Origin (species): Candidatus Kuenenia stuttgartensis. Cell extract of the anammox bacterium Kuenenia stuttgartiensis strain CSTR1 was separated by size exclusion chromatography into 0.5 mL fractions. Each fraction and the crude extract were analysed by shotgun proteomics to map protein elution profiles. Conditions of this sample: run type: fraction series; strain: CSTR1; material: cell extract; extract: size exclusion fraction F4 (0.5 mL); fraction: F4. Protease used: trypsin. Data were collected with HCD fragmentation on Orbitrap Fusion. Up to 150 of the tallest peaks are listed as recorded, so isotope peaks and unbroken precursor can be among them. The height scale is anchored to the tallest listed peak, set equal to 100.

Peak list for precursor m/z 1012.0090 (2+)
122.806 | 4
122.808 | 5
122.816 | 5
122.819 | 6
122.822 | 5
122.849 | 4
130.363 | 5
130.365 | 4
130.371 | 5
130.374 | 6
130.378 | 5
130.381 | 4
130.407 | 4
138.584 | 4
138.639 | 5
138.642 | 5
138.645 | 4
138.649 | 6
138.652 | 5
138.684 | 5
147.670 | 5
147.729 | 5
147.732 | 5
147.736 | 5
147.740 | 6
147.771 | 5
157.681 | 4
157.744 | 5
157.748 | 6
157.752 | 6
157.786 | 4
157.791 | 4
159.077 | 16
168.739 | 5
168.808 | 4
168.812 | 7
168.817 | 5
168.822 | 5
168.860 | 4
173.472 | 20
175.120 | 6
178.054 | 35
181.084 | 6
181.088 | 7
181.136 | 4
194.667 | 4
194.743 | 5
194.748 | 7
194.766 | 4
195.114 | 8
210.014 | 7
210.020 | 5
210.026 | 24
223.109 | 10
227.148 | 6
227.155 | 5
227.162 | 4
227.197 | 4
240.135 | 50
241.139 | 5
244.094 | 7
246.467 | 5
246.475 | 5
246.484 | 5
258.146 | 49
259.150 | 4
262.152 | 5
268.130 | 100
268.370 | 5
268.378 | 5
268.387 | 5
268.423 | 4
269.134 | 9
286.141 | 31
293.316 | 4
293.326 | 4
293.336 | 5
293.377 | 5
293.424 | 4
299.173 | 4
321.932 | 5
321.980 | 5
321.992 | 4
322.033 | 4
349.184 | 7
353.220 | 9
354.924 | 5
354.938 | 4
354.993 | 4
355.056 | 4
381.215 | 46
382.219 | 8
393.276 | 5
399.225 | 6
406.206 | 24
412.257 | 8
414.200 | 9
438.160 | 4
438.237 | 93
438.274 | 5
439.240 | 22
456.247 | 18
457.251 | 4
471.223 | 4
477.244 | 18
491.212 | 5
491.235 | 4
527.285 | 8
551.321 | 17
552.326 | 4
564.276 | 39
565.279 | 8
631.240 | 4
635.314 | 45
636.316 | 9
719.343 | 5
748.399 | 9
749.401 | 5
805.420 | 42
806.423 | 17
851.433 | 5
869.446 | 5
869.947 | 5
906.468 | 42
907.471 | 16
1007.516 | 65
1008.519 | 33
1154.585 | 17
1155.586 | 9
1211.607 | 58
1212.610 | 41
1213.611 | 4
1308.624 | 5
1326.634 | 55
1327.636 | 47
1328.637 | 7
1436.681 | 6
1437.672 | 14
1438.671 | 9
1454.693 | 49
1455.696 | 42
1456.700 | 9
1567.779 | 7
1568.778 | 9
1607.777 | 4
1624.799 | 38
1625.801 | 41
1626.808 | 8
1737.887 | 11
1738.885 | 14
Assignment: E(cam)VIGLQDGFTTGLASAGSSR
Probability: 30%
Competing matches: (cam)-EVIGLQDGFTTGLASAGSSR, probability 10%; other, probability 60%
Ions assigned for the first candidate: a1 = 159.077 | y1 = 175.120 | internal QD = 244.094 | a2 = 258.146 | a2 M+1 = 259.150 | y2 = 262.152 | b2-H2O = 268.130 | b2 = 286.141 | internal GLQ = 299.173 | y3 = 349.184 | b3-H2O = 381.215 | b3-H2O M+1 = 382.219 | b3 = 399.225 | y4 = 406.206 | internal IGLQ = 412.257 | internal GLQD = 414.200 | b4-H2O = 438.237 | b4-H2O M+1 = 439.240 | b4 = 456.247 | b4 M+1 = 457.251 | y5 = 477.244 | b5-H2O = 551.321 | b5-H2O M+1 = 552.326 | y6 = 564.276 | y6 M+1 = 565.279 | y7 = 635.314 | y7 M+1 = 636.316 | y15-NH3++ = 719.343 | y8 = 748.399 | y8 M+1 = 749.401 | y9 = 805.420 | y9 M+1 = 806.423 | b8-H2O = 851.433 | b8 = 869.446 | y10 = 906.468 | y10 M+1 = 907.471 | y11 = 1007.516 | y11 M+1 = 1008.519 | y12 = 1154.585 | y12 M+1 = 1155.586 | y13 = 1211.607 | y13 M+1 = 1212.610 | y13 M+2 = 1213.611 | y14-H2O = 1308.624 | y14 = 1326.634 | y14 M+1 = 1327.636 | y14 M+2 = 1328.637 | y15-H2O = 1436.681 | y15-NH3 = 1437.672 | y15-NH3 M+1 = 1438.671 | y15 = 1454.693 | y15 M+1 = 1455.696 | y15 M+2 = 1456.700 | y16 = 1567.779 | y16 M+1 = 1568.778 | y17-NH3 = 1607.777 | y17 = 1624.799 | y17 M+1 = 1625.801 | y17 M+2 = 1626.808 | y18 = 1737.887 | y18 M+1 = 1738.885